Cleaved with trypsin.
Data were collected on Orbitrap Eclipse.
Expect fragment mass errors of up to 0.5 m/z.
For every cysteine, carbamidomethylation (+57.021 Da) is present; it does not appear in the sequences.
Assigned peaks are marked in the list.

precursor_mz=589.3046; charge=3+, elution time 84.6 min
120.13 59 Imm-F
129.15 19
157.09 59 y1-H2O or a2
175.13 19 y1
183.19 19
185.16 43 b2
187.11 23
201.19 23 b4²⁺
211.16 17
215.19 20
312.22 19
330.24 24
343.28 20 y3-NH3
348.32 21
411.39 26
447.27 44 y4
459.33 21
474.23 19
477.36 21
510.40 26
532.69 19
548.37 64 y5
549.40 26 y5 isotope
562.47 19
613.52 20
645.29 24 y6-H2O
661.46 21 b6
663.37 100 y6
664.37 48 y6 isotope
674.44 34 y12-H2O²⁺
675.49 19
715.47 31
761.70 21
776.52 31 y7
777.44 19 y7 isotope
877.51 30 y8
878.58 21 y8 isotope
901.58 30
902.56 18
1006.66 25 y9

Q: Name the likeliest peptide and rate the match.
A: ALESLFVETLDTSNAR, 99%

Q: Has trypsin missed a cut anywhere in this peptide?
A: None were missed.

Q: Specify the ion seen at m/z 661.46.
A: The ion observed at m/z 661.46 is b6. It represents the first 6 residues (ALESLF), charge 1+.

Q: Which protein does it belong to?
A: Phospholipase D active site domain-containing protein (TGME49_309940, S8GCW7), residues 647 to 662.

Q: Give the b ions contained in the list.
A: b2, b4 and b6.